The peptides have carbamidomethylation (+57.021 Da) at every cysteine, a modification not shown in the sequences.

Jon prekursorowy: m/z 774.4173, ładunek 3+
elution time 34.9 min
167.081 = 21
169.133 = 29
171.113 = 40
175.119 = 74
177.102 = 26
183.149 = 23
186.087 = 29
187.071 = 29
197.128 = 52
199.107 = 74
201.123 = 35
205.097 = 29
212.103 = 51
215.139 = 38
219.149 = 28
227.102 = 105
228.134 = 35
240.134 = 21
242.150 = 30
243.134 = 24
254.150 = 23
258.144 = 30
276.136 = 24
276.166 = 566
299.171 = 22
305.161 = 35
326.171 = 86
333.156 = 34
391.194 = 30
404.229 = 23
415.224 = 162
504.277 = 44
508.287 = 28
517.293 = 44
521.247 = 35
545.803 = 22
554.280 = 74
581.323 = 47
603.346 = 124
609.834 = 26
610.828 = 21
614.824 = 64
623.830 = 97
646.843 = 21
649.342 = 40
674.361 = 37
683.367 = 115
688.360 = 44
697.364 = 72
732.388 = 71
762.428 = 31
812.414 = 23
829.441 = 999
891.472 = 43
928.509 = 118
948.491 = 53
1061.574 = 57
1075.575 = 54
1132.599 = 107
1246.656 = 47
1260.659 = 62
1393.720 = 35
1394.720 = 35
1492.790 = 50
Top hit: GTAGPHKIQ[+0.9840]GIGAGFVPEVLDTR 0.99
Modified residues: deamidation on Q9
Formula: C103H165N29O32
Theoretical neutral mass: 2320.2175 Da
Explained intensity: 87%
Backbone bonds with an ion: 16 of 22
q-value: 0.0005
Protein: cysteine synthase (cysK, C7GAZ8)
Protein positions: 216-238
Order taken from the database: G1-H6, G12-A13
Marked peaks: VP-CO internal at 169.133 | GI internal at 171.113 | y1 at 175.119 | GF-CO internal at 177.102 | GAG internal at 186.087 | Q[+0.9840]G internal at 187.071 | VP internal at 197.128 | PE-CO internal at 199.107 | GF internal at 205.097 | b3-H2O at 212.103 | IQ[+0.9840]-CO internal at 215.139 | PE internal at 227.102 | GIG internal at 228.134 | IGA internal at 242.150 | IQ[+0.9840] internal at 243.134 | AGF internal at 276.136 | y2 at 276.166 | GIGA internal at 299.171 | VPE internal at 326.171 | GAGF internal at 333.156 | y3 at 391.194 | y7²⁺ at 415.224 | y4 at 504.277 | HKIQ[+0.9840] internal at 508.287 | b6 at 521.247 | PEVLD internal at 554.280 | y5 at 603.346 | b14-H2O²⁺ at 614.824 | b14²⁺ at 623.830 | b7 at 649.342 | b15-H2O²⁺ at 688.360 | b15²⁺ at 697.364 | y6 at 732.388 | b8 at 762.428 | y7-NH3 at 812.414 | y7 at 829.441 | b9 at 891.472 | y8 at 928.509 | b10 at 948.491 | b11 at 1061.574 | y9 at 1075.575 | y10 at 1132.599 | b14 at 1246.656 | y12 at 1260.659 | b15 at 1393.720 | b15+i at 1394.720 | b16 at 1492.790

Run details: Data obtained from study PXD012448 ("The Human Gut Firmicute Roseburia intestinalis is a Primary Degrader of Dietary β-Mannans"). Sample species: Roseburia intestinalis L1-82. Sample conditions: strain: L1-82; genome: PRJNA30005; medium: YCFA with 0.5% glucose; time: mid-exponential phase. The protein sample was treated with trypsin for digestion. Instrument and fragmentation method: Q Exactive, HCD.